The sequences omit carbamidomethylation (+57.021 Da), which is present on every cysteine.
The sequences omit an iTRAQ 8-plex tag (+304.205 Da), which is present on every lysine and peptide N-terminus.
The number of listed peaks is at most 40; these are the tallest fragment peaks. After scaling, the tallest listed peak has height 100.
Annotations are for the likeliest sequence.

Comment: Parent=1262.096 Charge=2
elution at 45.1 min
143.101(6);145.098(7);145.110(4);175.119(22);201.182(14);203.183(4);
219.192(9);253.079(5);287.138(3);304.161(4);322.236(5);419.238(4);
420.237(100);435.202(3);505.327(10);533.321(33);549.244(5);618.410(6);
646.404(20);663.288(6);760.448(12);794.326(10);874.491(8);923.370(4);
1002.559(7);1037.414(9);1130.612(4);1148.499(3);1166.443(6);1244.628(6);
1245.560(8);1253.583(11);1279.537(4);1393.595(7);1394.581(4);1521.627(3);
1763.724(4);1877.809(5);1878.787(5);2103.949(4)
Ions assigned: y1 (175.119), y2-NH3 (287.138), y2 (304.161), b1 (420.237), y3 (435.202), a2 (505.327), b2 (533.321), y4 (549.244), a3 (618.410), b3 (646.404), y5 (663.288), b4 (760.448), y6 (794.326), b5 (874.491), y7 (923.370), b6 (1002.559), y8 (1037.414), b7 (1130.612), y9 (1166.443), p-NH3²⁺ (1253.583), y10 (1279.537), y11 (1393.595), y12 (1521.627), y14 (1763.724), y17 (2103.949)
Call: DLLNNQQNLENEMNNMER [confident]
Molecular formula: C94[13C]7H167N32[15N]O38S2

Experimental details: Sample from Penaeus vannamei. Cleavage enzyme: trypsin. Acquisition instrument: Q Exactive HF.